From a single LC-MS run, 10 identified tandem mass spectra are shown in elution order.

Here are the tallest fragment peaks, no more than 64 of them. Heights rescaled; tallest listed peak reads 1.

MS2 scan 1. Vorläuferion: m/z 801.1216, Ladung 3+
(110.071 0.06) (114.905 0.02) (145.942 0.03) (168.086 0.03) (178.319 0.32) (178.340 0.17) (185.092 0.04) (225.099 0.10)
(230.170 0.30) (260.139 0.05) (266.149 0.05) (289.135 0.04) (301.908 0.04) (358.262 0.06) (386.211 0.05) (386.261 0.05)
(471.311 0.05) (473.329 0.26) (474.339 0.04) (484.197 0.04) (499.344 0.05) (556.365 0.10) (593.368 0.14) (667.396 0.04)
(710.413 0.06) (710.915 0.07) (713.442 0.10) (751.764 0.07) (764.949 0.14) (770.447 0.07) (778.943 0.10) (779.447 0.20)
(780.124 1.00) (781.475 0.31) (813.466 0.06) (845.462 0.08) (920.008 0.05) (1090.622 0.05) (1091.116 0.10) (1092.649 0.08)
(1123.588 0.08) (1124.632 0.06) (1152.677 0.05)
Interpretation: (+229.16)-GVIVDK(+229.16)DFSHPQM(+15.99)PK(+229.16)
Assignment confidence: firm, 99%
Annotation:
110.071 → imm. H
230.170 → whole tag
358.262 → a2
386.261 → b2
473.329 → y2
499.344 → b3
556.365 → y3-CH4SO
593.368 → b7(2+)
710.413 → b9(2+)
710.915 → b9(2+) isotope
713.442 → b5
770.447 → b10-NH3(2+)
778.943 → b10(2+)
781.475 → y5-CH4SO
845.462 → y5

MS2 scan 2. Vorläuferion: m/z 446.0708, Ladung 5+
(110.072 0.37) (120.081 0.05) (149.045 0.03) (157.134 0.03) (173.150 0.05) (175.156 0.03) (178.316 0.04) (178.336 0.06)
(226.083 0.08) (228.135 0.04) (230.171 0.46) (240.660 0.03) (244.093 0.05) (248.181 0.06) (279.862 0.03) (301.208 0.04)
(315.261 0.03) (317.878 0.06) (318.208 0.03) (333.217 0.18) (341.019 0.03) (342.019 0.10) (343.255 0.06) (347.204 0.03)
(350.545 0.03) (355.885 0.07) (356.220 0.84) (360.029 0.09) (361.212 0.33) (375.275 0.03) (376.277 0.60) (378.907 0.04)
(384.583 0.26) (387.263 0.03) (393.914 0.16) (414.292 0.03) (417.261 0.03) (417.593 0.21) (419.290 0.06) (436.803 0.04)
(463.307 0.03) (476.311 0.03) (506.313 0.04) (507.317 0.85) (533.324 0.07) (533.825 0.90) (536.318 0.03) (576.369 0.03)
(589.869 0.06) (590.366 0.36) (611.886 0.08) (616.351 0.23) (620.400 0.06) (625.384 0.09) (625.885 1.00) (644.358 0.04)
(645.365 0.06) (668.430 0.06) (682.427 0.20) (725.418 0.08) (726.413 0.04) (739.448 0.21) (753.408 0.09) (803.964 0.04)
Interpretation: (+229.16)-LHK(+229.16)NDIAINELMK(+229.16)
Assignment confidence: firm, 99%
Annotation:
110.072 → imm. H
226.083 → int(NE-H2O)
228.135 → int(IN)
230.171 → whole tag
240.660 → b2(2+)
244.093 → int(NE)
279.862 → b3(3+)
315.261 → a1
317.878 → b4(3+)
343.255 → b1
356.220 → b5(3+)
376.277 → y1
393.914 → b6(3+)
417.593 → b7(3+)
419.290 → b3(2+)
476.311 → b4(2+)
507.317 → y2
533.825 → b5(2+)
536.318 → b10(3+)
590.366 → b6(2+)
620.400 → y3
625.885 → b7(2+)
682.427 → b8(2+)
739.448 → b9(2+)
803.964 → b10(2+)

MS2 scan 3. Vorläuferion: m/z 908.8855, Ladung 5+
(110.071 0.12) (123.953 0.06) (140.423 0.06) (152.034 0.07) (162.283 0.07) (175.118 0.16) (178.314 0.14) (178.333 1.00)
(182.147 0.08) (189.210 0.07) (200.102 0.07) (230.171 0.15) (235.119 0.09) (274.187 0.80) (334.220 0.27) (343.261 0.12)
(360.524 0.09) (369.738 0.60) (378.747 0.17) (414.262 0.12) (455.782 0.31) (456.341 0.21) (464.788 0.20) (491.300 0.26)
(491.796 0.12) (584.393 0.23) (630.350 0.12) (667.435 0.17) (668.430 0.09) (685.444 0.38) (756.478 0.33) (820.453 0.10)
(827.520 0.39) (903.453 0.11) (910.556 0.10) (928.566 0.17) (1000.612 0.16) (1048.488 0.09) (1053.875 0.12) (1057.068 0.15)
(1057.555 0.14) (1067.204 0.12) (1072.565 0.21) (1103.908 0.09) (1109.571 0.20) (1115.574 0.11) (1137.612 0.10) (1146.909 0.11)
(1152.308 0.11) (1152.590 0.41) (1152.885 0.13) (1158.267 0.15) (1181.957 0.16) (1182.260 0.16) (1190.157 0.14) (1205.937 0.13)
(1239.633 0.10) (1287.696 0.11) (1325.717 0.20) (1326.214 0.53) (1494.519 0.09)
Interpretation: (+229.16)-LLQTAATAAQQGGQANHPTAAVVTEK(+229.16)QQMLEQHLQDVR
Assignment confidence: good, 90%
Annotation:
110.071 → imm. H
175.118 → y1
230.171 → whole tag
274.187 → y2
343.261 → b1
456.341 → b2
584.393 → b3
630.350 → y5
667.435 → b4-H2O
668.430 → b4-NH3
685.444 → b4
756.478 → b5
827.520 → b6
910.556 → b7-H2O
928.566 → b7
1137.612 → y9
1325.717 → y21(2+)
1326.214 → y21(2+) isotope

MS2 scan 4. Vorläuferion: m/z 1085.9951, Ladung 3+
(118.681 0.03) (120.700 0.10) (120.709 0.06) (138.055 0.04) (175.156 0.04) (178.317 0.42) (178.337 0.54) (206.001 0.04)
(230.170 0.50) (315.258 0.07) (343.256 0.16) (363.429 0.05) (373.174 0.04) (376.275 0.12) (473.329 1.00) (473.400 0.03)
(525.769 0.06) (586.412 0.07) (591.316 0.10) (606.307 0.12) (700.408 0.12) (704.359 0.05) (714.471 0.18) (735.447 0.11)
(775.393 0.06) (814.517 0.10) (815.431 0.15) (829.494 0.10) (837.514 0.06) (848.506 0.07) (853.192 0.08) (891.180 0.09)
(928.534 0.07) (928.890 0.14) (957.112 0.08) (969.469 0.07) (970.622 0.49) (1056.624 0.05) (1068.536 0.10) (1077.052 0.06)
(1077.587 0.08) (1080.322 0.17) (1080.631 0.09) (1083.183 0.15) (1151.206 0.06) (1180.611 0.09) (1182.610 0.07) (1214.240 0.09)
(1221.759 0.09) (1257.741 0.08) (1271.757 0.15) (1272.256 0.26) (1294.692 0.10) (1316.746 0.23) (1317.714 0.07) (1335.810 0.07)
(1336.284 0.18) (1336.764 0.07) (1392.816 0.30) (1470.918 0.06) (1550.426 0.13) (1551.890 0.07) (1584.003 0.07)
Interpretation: (+229.16)-ILEDDLK(+229.16)AIIK(+229.16)PQYVDQIPK(+229.16)
Assignment confidence: firm, 99%
Annotation:
230.170 → whole tag
315.258 → a1
343.256 → b1
376.275 → y1
473.329 → y2
586.412 → y3
700.408 → b4
714.471 → y4
735.447 → b9(2+)
815.431 → b5
829.494 → y5
837.514 → y10(2+)
928.534 → b6
970.622 → b11(2+)
1080.322 → precursor-NH3(3+)
1083.183 → b13(2+)
1214.240 → b15(2+)
1271.757 → b16(2+)
1272.256 → b16(2+) isotope
1316.746 → y9
1335.810 → b17(2+)
1336.284 → y17(2+)

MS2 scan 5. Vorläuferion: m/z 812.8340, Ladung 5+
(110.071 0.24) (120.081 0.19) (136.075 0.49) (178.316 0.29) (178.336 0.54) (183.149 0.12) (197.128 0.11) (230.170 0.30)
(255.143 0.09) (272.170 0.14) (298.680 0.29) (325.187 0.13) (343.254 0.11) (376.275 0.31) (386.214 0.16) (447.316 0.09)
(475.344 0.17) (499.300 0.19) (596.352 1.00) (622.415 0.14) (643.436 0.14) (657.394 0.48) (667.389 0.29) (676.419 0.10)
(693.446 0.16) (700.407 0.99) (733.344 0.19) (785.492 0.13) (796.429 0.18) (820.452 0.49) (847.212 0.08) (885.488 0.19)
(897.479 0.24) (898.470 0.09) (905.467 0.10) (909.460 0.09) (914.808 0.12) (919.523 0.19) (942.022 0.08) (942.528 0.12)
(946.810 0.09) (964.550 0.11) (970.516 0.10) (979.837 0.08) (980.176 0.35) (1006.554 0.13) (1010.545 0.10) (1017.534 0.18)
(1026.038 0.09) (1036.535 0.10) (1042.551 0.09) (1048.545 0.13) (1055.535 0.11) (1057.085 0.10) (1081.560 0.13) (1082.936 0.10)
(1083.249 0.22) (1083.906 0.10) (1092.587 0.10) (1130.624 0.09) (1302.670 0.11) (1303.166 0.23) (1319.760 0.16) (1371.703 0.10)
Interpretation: (+229.16)-IWQYVYSK(+229.16)DQLQTFSEEHPVLLTEAPLNPR
Assignment confidence: firm, 98%
Annotation:
110.071 → imm. H
120.081 → imm. F
136.075 → imm. Y
197.128 → int(PV)
230.170 → whole tag
255.143 → y2-NH3
272.170 → y2
298.680 → y5(2+)
325.187 → int(PLN)
343.254 → b1
386.214 → y3
499.300 → y4
596.352 → y5
657.394 → b3
667.389 → y6
796.429 → y7
820.452 → b4
885.488 → b10(2+)
897.479 → y8
919.523 → b5
942.022 → b11(2+)
942.528 → b11(2+) isotope
946.810 → b19(3+)
979.837 → b20(3+)
1010.545 → y9
1017.534 → b21(3+)
1302.670 → b17(2+)
1303.166 → b17(2+) isotope
1319.760 → y12

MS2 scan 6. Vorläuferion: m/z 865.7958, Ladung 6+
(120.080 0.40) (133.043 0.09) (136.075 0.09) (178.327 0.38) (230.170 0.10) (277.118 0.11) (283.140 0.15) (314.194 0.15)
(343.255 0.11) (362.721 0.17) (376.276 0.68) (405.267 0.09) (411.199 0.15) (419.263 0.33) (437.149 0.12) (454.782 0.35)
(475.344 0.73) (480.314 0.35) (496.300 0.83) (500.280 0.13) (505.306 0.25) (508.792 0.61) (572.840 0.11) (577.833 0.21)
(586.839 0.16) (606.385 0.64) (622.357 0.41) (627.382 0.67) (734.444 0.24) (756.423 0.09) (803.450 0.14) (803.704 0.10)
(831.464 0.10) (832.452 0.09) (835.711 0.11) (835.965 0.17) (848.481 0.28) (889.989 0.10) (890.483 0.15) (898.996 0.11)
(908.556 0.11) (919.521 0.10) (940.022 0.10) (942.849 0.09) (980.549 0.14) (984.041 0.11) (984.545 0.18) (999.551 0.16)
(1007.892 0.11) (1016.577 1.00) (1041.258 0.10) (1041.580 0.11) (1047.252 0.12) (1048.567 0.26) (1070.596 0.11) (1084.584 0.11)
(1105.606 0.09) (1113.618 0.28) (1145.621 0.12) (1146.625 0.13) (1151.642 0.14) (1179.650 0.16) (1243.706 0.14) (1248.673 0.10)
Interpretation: (+229.16)-IHFPLATYAPVISAEK(+229.16)AYHEQLTVAEITNAC(+57.02)FEPANQMVK(+229.16)
Assignment confidence: good, 90%
Annotation:
120.080 → imm. F
133.043 → imm. C(cam)
136.075 → imm. Y
230.170 → whole tag
277.118 → int(FE)
283.140 → int(PAN)
314.194 → b3(2+)
343.255 → b1
362.721 → b4(2+)
376.276 → y1
411.199 → int(PANQ)
419.263 → b5(2+)
437.149 → int(C(+57.02)FE)
454.782 → b6(2+)
475.344 → y2
480.314 → b2
496.300 → b7-H2O(2+)
500.280 → y7-NH3(2+)
505.306 → b7(2+)
508.792 → y7(2+)
577.833 → b8-H2O(2+)
586.839 → b8(2+)
606.385 → y3
622.357 → b9(2+)
627.382 → b3
734.444 → y4
831.464 → y5-NH3
848.481 → y5
908.556 → b6
919.521 → y6
999.551 → y7-NH3
1016.577 → y7
1070.596 → b25(3+)
1113.618 → b26(3+)
1145.621 → y8
1146.625 → y8 isotope
1243.706 → b9

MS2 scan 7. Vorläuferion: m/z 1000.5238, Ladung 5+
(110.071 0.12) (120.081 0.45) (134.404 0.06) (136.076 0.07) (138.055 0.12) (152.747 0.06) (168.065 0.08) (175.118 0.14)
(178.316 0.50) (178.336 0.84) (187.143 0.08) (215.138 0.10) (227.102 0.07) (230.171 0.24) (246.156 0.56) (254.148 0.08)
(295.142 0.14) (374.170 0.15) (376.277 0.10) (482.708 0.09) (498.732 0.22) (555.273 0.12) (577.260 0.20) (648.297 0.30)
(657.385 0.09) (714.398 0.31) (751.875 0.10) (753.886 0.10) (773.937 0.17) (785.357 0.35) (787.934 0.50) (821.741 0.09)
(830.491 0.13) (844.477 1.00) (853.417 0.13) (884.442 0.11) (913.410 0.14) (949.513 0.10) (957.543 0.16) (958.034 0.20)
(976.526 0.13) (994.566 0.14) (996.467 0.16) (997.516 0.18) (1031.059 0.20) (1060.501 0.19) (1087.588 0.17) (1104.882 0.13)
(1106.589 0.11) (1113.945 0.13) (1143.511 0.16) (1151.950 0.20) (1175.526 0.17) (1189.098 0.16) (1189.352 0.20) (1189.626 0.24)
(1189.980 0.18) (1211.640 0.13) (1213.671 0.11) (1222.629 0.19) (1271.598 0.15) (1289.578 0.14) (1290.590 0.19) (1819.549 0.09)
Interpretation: (+229.16)-LYGEK(+229.16)TYNFLPEFLVSTQK(+229.16)TYGADLASVDFQHASEDAR
Assignment confidence: good, 90%
Annotation:
110.071 → imm. H
120.081 → imm. F
136.076 → imm. Y
175.118 → y1
227.102 → int(PE)
230.171 → whole tag
246.156 → y2
374.170 → int(PEF)
577.260 → y5
648.297 → y6
657.385 → b7(2+)
714.398 → b8(2+)
785.357 → y7
787.934 → b9(2+)
844.477 → b10(2+)
913.410 → y8
957.543 → b12(2+)
1031.059 → b13(2+)
1060.501 → y9
1087.588 → b14(2+)
1151.950 → b24(3+)
1175.526 → y10

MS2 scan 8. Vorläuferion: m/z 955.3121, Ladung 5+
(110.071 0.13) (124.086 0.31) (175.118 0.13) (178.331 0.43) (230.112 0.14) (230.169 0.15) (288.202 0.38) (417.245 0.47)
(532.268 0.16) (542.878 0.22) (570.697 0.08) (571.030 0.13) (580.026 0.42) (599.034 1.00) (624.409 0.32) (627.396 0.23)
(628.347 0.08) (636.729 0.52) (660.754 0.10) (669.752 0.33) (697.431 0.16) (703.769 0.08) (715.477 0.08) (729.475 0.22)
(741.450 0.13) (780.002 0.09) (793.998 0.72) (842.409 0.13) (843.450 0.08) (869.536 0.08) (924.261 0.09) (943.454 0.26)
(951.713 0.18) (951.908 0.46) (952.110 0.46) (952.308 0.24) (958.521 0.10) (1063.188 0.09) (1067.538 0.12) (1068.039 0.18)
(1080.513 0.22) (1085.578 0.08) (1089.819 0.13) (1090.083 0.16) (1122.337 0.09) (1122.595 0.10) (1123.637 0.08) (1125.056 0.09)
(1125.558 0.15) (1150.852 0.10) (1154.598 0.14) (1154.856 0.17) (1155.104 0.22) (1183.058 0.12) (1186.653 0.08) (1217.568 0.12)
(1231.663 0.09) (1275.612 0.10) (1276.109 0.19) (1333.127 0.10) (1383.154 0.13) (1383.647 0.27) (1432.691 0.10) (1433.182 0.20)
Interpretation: (+229.16)-GILTLK(+229.16)YPIEHGIITNWDDM(+15.99)EK(+229.16)IWHHSFYNELR
Assignment confidence: good, 90%
Annotation:
110.071 → imm. H
175.118 → y1
230.169 → whole tag
288.202 → y2
417.245 → y3
542.878 → b6(2+)
624.409 → b7(2+)
669.752 → b14(3+)
729.475 → b9(2+)
741.450 → b16(3+)
793.998 → b10(2+)
951.713 → precursor-H2O(5+)
951.908 → precursor-NH3(5+)
952.110 → precursor-NH3(5+) isotope
952.308 → precursor-NH3(5+) 2nd isotope
1068.039 → y14(2+)
1125.558 → y15(2+)
1183.058 → y16(2+)
1276.109 → y17(2+)
1333.127 → y18(2+)
1383.647 → y19(2+)

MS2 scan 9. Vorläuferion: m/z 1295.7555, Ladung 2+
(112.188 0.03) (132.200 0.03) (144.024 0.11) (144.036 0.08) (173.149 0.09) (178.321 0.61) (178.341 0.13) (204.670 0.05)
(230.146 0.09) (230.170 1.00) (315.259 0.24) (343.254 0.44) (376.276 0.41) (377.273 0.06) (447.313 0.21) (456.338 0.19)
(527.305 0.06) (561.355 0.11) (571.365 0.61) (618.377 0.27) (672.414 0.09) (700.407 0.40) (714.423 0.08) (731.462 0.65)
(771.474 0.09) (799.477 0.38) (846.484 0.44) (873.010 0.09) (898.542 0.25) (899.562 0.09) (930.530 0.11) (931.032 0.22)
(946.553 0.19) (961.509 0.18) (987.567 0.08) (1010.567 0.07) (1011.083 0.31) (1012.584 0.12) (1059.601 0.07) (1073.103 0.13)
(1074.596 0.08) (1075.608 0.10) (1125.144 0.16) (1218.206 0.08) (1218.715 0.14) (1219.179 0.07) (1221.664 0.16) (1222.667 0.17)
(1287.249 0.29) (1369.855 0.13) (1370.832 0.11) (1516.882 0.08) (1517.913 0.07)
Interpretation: (+229.16)-IIDEVVNK(+229.16)FLDDLGNAK(+229.16)
Assignment confidence: firm, 99%
Annotation:
230.170 → whole tag
315.259 → a1
343.254 → b1
376.276 → y1
447.313 → y2
456.338 → b2
561.355 → y3
571.365 → b3
618.377 → y4
672.414 → a4
700.407 → b4
731.462 → y5
799.477 → b5
846.484 → y6
873.010 → b11(2+)
898.542 → b6
930.530 → b12(2+)
931.032 → b12(2+) isotope
961.509 → y7
1010.567 → y14(2+)
1012.584 → b7
1074.596 → y8
1075.608 → y8 isotope
1221.664 → y9
1222.667 → y9 isotope
1287.249 → precursor-NH3(2+)
1369.855 → b8

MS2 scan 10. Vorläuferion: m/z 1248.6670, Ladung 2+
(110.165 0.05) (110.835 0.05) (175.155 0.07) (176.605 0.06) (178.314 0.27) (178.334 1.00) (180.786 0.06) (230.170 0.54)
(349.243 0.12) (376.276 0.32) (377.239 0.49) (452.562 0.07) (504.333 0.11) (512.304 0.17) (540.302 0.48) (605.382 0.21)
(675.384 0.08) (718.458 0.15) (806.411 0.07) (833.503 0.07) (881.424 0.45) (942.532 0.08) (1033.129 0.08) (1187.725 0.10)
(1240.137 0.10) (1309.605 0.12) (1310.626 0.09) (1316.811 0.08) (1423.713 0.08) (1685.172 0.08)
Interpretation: (+229.16)-FYPEDVAEELIQDITQK(+229.16)
Assignment confidence: firm, 99%
Annotation:
230.170 → whole tag
349.243 → a1
376.276 → y1
377.239 → b1
504.333 → y2
512.304 → a2
540.302 → b2
605.382 → y3
718.458 → y4
833.503 → y5
881.424 → b5
1187.725 → y8
1309.605 → b9

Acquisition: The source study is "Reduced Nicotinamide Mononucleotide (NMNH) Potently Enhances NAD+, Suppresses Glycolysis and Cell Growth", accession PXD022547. organism=Homo sapiens. Enzyme: trypsin. Setup: Orbitrap Fusion Lumos, HCD.